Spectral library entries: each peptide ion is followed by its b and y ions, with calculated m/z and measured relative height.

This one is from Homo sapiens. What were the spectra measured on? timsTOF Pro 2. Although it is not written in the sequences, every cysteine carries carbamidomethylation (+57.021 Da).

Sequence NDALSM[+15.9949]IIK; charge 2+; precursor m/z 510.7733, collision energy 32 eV
-----
* 301.11 -> 46 (b3)
* 373.28 -> 8 (y3)
* 520.32 -> 51 (y4)
* 607.35 -> 49 (y5)
* 720.43 -> 100 (y6)
* 791.47 -> 56 (y7)
* 874.43 -> 50 (b8)
* 906.50 -> 40 (y8)
-----

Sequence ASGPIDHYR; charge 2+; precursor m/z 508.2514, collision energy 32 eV
-----
* 338.18 -> 19 (y2)
* 475.24 -> 56 (y3)
* 590.27 -> 100 (y4)
* 678.32 -> 14 (b7)
* 703.35 -> 63 (y5)
* 800.40 -> 31 (y6)
* 857.43 -> 19 (y7)
* 944.46 -> 13 (y8)
-----

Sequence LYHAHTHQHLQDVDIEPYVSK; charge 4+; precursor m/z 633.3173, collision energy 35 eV
-----
* 243.13 -> 40 (b4^2)
* 277.15 -> 33 (b2)
* 333.21 -> 71 (y3)
* 414.21 -> 33 (b3)
* 418.23 -> 58 (y7^2)
* 485.25 -> 44 (b4)
* 496.28 -> 50 (y4)
* 525.28 -> 47 (y9^2)
* 563.27 -> 50 (b9^2)
* 593.33 -> 43 (y5)
* 622.31 -> 38 (b5)
* 683.84 -> 44 (b11^2)
* 722.37 -> 34 (y6)
* 723.36 -> 85 (b6)
* 741.36 -> 27 (b12^2)
* 790.89 -> 74 (b13^2)
* 835.46 -> 69 (y7)
* 848.40 -> 48 (b14^2)
* 860.42 -> 100 (b7)
* 904.95 -> 64 (b15^2)
* 950.48 -> 67 (y8)
* 988.47 -> 57 (b8)
* 1023.51 -> 6 (y17^2)
* 1164.58 -> 41 (y10)
-----